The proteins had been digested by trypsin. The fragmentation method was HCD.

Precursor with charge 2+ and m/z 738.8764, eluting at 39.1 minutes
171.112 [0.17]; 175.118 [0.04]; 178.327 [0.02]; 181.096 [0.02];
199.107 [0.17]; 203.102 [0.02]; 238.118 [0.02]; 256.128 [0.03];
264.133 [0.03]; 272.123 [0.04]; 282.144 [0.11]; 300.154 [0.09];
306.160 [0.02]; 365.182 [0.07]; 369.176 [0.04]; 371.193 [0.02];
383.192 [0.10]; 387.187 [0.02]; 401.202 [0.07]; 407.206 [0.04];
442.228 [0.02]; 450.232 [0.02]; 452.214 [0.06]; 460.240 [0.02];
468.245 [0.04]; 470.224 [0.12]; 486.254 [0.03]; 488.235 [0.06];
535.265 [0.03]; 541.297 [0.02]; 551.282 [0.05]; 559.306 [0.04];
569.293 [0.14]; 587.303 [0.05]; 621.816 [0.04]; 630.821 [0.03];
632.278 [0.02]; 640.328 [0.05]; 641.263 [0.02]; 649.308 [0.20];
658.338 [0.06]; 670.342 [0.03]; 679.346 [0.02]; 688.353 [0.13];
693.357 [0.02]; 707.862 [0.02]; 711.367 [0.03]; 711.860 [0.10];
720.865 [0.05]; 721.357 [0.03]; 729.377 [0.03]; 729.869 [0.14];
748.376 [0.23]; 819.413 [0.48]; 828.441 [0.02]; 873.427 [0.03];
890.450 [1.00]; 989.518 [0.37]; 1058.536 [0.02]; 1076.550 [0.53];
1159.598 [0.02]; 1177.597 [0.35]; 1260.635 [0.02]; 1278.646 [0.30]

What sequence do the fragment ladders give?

Precursor record: m/z 738.8764 | charge 2+ | neutral mass 1475.738 Da.

Reading the y ions from the C-terminus, with water plus a proton (19.018) as the start:
y1 175.118: +156.100 = R
y2 306.160: +131.042 = M
y3 407.206: +101.046 = T
y4 535.265: +128.059 = Q
y5 649.308: +114.043 = N
y6 748.376: +99.068 = V
y7 819.413: +71.037 = A
y8 890.450: +71.037 = A
y9 989.518: +99.068 = V
y10 1076.550: +87.032 = S
y11 1177.597: +101.047 = T
y12 1278.646: +101.049 = T
Gap from the last y ion to MH+: 198.10 = tentatively P + T, order unknown

Reading the b ions from the N-terminus, with a proton (1.007) as the start:
b2 199.107: +198.100 = tentatively P + T, order unknown
b3 300.154: +101.047 = T
b4 401.202: +101.048 = T
b5 488.235: +87.033 = S
b6 587.303: +99.068 = V
b7 658.338: +71.035 = A
b8 729.377: +71.039 = A
b9 828.441: +99.064 = V

What the steps support is (198.100 Da)TTSVAAVNQTMR; they leave the rest open.

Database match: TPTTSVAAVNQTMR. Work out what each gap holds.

198.100 Da is TP, whose residues add up to 198.100.
Its calculated mass is 1475.740 Da, and the precursor gives 1475.738.

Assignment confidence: near certain
Peak assignments: y8+ = 890.450 | y10+ = 1076.550 | y7+ = 819.413 | y9+ = 989.518 | y11+ = 1177.597 | y12+ = 1278.646 | y6+ = 748.376 | y5+ = 649.308 | a2+ = 171.112 | b2+ = 199.107 | parent-H2O++ = 729.869 | b6-H2O+ = 569.293 | y13++ = 688.353 | b5-H2O+ = 470.224 | b3-H2O+ = 282.144 | b4-H2O+ = 383.192 | b3+ = 300.154 | b4+ = 401.202 | b5+ = 488.235 | b7+ = 658.338 | b6+ = 587.303 | b7-H2O+ = 640.328 | a6+ = 559.306 | y1+ = 175.118 | y3+ = 407.206 | y4+ = 535.265 | b8+ = 729.377 | y8-NH3+ = 873.427 | b8-H2O+ = 711.367 | y9-H2O++ = 486.254 | y12-H2O++ = 630.821 | a5+ = 460.240 | b9+ = 828.441 | internal TT = 203.102 | internal PTTS = 387.187 | b2-H2O+ = 181.096 | y2+ = 306.160 | y12-H2O+ = 1260.635 | y13-H2O++ = 679.346 | y10-H2O+ = 1058.536 | y5-NH3+ = 632.278